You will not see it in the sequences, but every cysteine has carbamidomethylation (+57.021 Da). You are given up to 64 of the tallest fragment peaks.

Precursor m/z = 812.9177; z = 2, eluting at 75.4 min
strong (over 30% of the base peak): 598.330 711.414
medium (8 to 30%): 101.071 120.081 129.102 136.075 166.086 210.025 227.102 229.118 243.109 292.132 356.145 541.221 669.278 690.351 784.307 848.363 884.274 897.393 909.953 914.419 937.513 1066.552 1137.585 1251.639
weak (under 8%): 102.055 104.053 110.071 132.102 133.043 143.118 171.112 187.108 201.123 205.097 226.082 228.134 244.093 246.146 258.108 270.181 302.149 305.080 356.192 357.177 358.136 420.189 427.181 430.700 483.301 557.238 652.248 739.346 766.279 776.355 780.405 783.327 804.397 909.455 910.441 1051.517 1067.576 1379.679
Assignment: RINVDIPEEANQNL
Match confidence: very high, 99%
Mods: none; Molecular formula: C68H113N21O25; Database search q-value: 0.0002; From protein: Leucine-rich repeat-containing protein 40 (LRRC40, Q9H9A6); Protein positions: 57-70; Species: Homo sapiens; Observed mass: 1623.821 Da
Fragment assignments: 711.414 = b6, 598.330 = b5, 914.419 = y8, 1066.552 = b9, 1137.585 = b10, 229.118 = y2-NH3, 243.109 = NQ internal, 1251.639 = b11, 937.513 = b8, 101.071 = immonium Q, 227.102 = PE internal, 356.145 = PEE internal, 690.351 = b12^2, 541.221 = PEEAN internal, 897.393 = y8-NH3, 246.146 = y2, 1379.679 = b12, 132.102 = y1, 356.192 = y3-H2O, 102.055 = immonium E, 357.177 = y3-NH3, 228.134 = y2-H2O, 804.397 = precursor-NH3^2, 427.181 = PEEA internal, 483.301 = b4

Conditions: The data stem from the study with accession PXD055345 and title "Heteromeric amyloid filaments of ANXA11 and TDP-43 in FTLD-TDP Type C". The sample was prepared from Homo sapiens. Digested with chymotrypsin. Instrument = Q Exactive Plus; fragmentation = HCD.